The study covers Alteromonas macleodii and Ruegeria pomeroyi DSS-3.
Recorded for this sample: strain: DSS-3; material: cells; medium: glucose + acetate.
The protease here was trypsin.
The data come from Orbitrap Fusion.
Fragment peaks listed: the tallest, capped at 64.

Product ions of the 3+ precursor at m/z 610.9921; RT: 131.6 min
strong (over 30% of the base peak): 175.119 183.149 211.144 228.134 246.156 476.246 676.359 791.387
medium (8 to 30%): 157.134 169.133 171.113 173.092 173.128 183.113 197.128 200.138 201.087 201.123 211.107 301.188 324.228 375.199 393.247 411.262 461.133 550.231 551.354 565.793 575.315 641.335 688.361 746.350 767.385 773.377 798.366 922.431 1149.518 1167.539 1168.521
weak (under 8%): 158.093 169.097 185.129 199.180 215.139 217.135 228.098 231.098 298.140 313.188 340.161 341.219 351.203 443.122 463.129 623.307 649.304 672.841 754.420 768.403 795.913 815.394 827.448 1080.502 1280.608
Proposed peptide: LNIPLLSSAMDTVTEAR (99%)
Calculated monoisotopic mass: 1829.9557 Da | Bonds covered: 13 of 16 | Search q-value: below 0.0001 | Protein's organism: Ruegeria pomeroyi | Measured neutral mass: 1829.954 Da
What each peak is: 175.119: y1 | 246.156: y2 | 375.199: y3 | 476.246: y4 | 575.315: y5 | 676.359: y6 | 791.387: y7 | 922.431: y8 | 1080.502: y10 | 1167.539: y11 | 1280.608: y12 | 228.134: b2 | 341.219: b3 | 551.354: b5 | 158.093: y1-NH3 | 773.377: y7-H2O | 1149.518: y11-H2O | 211.107: b2-NH3 | 200.138: a2 | 173.092: int(EA-CO) | 173.128: int(LS-CO) | 183.113: int(LS-H2O) | 183.149: int(IP-CO) | 201.087: int(EA) | 201.123: int(LS) | 211.144: int(IP) | 231.098: int(TE) | 324.228: int(IPL) | 411.262: int(PLLS)